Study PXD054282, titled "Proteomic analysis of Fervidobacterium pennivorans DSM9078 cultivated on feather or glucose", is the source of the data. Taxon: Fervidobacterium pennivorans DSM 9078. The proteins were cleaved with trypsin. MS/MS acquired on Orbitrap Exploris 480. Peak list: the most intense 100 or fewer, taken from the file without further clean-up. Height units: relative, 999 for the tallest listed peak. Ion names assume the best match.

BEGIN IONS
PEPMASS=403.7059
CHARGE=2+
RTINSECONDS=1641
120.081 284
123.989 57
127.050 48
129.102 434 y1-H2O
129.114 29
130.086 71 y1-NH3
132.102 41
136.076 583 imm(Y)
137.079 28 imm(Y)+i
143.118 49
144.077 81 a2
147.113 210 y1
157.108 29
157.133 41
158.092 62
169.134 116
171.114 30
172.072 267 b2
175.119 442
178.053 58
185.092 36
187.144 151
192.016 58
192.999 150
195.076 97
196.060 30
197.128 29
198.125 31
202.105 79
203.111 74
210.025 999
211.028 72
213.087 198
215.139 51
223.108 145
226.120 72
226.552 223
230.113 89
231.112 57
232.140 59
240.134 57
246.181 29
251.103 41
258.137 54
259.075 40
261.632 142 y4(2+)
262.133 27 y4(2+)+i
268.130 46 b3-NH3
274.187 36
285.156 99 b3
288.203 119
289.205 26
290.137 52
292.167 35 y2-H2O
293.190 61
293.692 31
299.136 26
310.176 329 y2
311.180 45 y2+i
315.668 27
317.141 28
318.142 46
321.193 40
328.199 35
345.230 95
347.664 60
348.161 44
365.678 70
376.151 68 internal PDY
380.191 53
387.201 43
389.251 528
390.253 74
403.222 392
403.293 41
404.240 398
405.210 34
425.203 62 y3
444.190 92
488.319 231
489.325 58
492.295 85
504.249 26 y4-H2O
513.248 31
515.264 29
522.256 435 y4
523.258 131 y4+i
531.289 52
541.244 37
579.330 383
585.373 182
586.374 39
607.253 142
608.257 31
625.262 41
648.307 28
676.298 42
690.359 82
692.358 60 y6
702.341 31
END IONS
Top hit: NGLPDYK
Reliability: 0.99
Theoretical neutral mass: 805.3970 Da
Error: +0.3 ppm
Matched intensity: 28%
Bond coverage: 6 of 6
Protein match: Pyrophosphate--fructose 6-phosphate 1-phosphotransferase (pfp, H9UDC8)
Neutral mass: 805.397 Da
Order not shown by the fragments: none
Probable second peptide in the scan: EM(ox)KGYPVTIR, 3+, precursor 403.88. Ions: 175.119 is y1; 288.203 is y2; 389.251 is y3; 488.319 is y4; 585.373 is y5; 625.262 is b5